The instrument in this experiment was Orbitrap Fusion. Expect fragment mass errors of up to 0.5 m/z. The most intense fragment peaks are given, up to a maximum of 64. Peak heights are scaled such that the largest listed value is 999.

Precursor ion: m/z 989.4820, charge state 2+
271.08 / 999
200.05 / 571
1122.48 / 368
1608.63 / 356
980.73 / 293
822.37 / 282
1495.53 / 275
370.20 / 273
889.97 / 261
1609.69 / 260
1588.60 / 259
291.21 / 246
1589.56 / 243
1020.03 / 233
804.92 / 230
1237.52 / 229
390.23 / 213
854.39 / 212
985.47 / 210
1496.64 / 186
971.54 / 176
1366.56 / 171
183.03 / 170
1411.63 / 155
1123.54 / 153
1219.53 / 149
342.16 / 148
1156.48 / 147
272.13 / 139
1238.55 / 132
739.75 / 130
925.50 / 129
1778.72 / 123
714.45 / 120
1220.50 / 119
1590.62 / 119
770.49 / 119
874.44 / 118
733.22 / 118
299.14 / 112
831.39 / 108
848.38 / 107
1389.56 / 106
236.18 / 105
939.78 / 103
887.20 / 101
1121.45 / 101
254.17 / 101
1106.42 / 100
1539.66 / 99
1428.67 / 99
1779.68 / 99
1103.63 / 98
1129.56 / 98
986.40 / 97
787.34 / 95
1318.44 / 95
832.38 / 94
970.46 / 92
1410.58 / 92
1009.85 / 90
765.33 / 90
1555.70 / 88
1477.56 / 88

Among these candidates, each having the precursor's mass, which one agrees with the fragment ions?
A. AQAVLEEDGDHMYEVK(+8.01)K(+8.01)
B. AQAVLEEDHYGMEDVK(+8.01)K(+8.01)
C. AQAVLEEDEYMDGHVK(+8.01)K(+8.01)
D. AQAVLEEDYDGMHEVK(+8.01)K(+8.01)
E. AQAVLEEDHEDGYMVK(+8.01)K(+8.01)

B.

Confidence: confident
Peak assignments: y2 = 291.21; y3 = 390.23; y6 = 765.33; y7 = 822.37; y8 = 985.47; y9 = 1122.48; y10 = 1237.52; y11 = 1366.56; y12 = 1495.53; y13 = 1608.63; y13^2+ = 804.92; y14^2+ = 854.39; y15 = 1778.72; y15^2+ = 889.97; b2 = 200.05; b3 = 271.08; b4 = 370.20; b10 = 1156.48; b14 = 1588.60; y10-18 = 1219.53; y12-18 = 1477.56; b2-17 = 183.03; b3-17 = 254.17; a4 = 342.16; precursor-18^2+ = 980.73; y8 isotope = 986.40; y9 isotope = 1123.54; y10 isotope = 1238.55; y12 isotope = 1496.64; b14 isotope = 1589.56; y13 isotope = 1609.69; y15 isotope = 1779.68